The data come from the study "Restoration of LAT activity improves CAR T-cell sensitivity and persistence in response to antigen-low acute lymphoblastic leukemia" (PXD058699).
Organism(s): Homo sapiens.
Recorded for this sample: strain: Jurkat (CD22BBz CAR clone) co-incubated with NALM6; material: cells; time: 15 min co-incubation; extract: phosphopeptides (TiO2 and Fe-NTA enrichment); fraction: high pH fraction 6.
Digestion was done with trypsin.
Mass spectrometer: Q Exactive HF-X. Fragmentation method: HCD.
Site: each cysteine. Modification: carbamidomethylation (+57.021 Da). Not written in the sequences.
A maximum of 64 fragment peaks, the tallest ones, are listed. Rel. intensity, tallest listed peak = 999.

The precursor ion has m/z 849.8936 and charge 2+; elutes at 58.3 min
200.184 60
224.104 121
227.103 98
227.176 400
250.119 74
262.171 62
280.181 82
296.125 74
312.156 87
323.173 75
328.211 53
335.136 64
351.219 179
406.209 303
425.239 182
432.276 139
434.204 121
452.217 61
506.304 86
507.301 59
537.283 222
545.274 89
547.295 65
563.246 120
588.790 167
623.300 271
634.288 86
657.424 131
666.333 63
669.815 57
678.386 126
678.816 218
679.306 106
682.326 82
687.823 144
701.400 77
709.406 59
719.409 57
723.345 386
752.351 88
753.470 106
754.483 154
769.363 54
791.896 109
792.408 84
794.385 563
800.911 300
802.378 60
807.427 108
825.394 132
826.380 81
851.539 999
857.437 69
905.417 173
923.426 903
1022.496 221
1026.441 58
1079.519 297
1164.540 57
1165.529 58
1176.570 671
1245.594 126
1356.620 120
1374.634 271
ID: LLES[Phospho]PGVEAGEGEAEK[Label:2H(4)] - 0.99
Formula: C68H108[2H]4N17O31P
Theoretical neutral mass: 1697.7699 Da
Error: +1.6 ppm
Share of listed intensity explained: 53%
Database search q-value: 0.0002
Protein's organism: Homo sapiens
Measured neutral mass: 1697.773 Da
Order taken from the database: E3-S4, G10-E11, G12-E13, E15-K16
Explained peaks: 227.176 is b2; 262.171 is y2-H2O; 280.181 is y2; 351.219 is y3; 425.239 is b4-H3PO4; 537.283 is y5; 588.790 is y12++; 623.300 is y13-H3PO4++; 678.386 is b7-H3PO4; 687.823 is y14-H3PO4++; 723.345 is y7; 794.385 is y8; 800.911 is p-H3PO4++; 807.427 is b8-H3PO4; 923.426 is y9; 1022.496 is y10; 1079.519 is y11; 1176.570 is y12; 1245.594 is y13-H3PO4; 1374.634 is y14-H3PO4